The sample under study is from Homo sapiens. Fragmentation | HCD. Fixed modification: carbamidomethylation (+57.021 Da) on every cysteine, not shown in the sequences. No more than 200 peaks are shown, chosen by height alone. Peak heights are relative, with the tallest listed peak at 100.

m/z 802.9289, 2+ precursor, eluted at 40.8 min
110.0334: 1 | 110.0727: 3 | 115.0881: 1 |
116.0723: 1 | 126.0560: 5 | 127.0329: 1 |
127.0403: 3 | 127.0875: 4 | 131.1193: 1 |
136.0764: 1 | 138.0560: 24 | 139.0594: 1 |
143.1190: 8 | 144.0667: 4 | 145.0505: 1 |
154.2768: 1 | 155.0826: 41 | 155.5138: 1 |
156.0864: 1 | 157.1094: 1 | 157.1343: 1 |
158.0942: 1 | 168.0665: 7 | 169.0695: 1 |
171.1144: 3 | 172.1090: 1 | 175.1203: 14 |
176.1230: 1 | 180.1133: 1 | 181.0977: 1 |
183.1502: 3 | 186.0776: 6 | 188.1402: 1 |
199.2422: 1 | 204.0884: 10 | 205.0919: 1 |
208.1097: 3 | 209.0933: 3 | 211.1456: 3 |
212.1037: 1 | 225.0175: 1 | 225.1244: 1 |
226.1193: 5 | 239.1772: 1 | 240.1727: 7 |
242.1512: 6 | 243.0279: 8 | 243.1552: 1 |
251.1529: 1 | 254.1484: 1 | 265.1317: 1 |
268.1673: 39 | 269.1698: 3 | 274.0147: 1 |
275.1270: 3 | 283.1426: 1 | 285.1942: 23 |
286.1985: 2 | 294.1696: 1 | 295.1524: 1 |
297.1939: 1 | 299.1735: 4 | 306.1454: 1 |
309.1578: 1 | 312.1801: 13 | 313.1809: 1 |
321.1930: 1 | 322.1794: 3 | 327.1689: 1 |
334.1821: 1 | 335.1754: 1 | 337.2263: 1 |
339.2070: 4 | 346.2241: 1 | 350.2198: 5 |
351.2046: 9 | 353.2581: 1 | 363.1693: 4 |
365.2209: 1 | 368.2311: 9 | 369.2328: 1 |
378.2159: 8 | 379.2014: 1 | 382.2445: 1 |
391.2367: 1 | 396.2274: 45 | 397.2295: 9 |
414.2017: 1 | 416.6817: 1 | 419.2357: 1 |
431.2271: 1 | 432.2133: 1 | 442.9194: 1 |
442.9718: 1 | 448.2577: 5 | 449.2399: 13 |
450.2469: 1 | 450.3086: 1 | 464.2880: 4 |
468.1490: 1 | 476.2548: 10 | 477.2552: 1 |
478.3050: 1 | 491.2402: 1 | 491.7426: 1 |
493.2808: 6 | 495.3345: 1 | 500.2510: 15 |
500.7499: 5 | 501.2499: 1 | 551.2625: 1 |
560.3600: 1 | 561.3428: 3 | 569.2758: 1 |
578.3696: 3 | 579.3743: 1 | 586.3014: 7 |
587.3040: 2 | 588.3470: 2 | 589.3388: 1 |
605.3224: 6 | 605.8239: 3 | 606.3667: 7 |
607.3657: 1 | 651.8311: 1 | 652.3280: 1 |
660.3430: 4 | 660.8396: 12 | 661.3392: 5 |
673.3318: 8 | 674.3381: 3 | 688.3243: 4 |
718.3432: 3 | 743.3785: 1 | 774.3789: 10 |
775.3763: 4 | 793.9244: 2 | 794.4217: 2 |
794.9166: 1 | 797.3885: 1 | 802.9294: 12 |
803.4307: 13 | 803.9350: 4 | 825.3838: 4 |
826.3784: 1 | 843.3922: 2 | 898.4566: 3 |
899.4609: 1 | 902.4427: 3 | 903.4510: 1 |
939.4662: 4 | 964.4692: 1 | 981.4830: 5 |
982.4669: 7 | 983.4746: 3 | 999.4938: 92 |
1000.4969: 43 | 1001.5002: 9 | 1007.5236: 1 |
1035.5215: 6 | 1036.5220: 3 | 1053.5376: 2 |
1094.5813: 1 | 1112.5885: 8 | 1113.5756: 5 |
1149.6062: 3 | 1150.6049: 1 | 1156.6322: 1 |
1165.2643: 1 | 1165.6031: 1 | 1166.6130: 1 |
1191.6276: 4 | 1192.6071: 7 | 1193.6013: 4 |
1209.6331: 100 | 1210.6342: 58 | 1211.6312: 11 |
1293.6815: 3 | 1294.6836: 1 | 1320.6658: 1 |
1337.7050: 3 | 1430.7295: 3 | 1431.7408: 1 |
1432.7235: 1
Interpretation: PGLQPLPQTSHHHR (confident)
Modifications: none | Chemical formula: C70H109N25O19 | Matched intensity: 78% | Cleavages seen: 12 of 13 | Protein match: Insulin-like 3 (INSL3, P51460) | Position in protein: 89-102 | Taxon: Homo sapiens | Neutral mass: 1603.843 Da | Residues the ladder does not order: P1-G2
Ion assignments: 1209.6331 y10+ | 999.4938 y8+ | 1210.6342 y10+ isotope | 396.2274 b4+ | 1000.4969 y8+ isotope | 155.0826 b2+ | 268.1673 b3+ | 500.2510 y8++ | 175.1203 y1+ | 449.2399 y3+ | 803.4307 precursor++ isotope | 312.1801 y2+ | 802.9294 precursor++ | 660.8396 y11-NH3++ | 1211.6312 y10+ 2nd isotope | 774.3789 y6+ | 476.2548 b5-NH3+ | 368.2311 a4+ | 397.2295 b4+ isotope | 1001.5002 y8+ 2nd isotope | 378.2159 b4-H2O+ | 143.1190 internal GL-CO | 673.3318 y5+ | 1112.5885 y9+ | 1192.6071 y10-NH3+ | 982.4669 y8-NH3+ | 606.3667 b6+ | 586.3014 y4+ | 240.1727 a3+ | 493.2808 b5+ | 242.1512 internal LQ | 605.3224 y10++ | 500.7499 y8++ isotope | 226.1193 internal QP | 981.4830 y8-H2O+ | 661.3392 y11-NH3++ isotope | 660.3430 y11-H2O++ | 775.3763 y6+ isotope | 803.9350 precursor++ 2nd isotope | 1193.6013 y10-NH3+ isotope | 299.1735 internal GLQ | 127.0875 a2+ | 339.2070 internal LQP | 688.3243 internal PQTSHH | 1191.6276 y10-H2O+ | 269.1698 b3+ isotope | 183.1502 internal PL-CO | 275.1270 internal HH | 605.8239 y10++ isotope | 171.1144 internal GL | 902.4427 y7+ | 983.4746 y8-NH3+ isotope | 578.3696 a6+ | 1430.7295 b13+ | 110.0727 immonium H | 211.1456 internal PL | 1293.6815 b12+ | 674.3381 y5+ isotope | 1337.7050 y11+ | 793.9244 precursor-H2O++ | 794.4217 precursor-H2O++ isotope | 587.3040 y4+ isotope | 607.3657 b6+ isotope | 1320.6658 y11-NH3+ | 156.0864 b2+ isotope | 1294.6836 b12+ isotope | 294.1696 y2-H2O+ | 1431.7408 b13+ isotope | 589.3388 b6-NH3+ | 379.2014 b4-NH3+ | 327.1689 internal PQT | 794.9166 precursor-H2O++ 2nd isotope | 450.2469 y3+ isotope | 551.2625 internal PQTSH | 309.1578 internal PQT-H2O | 432.2133 y3-NH3+ | 491.7426 y8-NH3++ | 369.2328 a4+ isotope | 414.2017 internal PQTS | 569.2758 y4-NH3+ | 477.2552 b5-NH3+ isotope | 491.2402 y8-H2O++ | 903.4510 y7+ isotope | 579.3743 a6+ isotope | 501.2499 y8++ 2nd isotope | 431.2271 y3-H2O+ | 243.1552 internal LQ isotope | 313.1809 y2+ isotope | 158.0942 y1-NH3+ | 295.1524 y2-NH3+ | 176.1230 y1+ isotope | 157.1094 y1-H2O+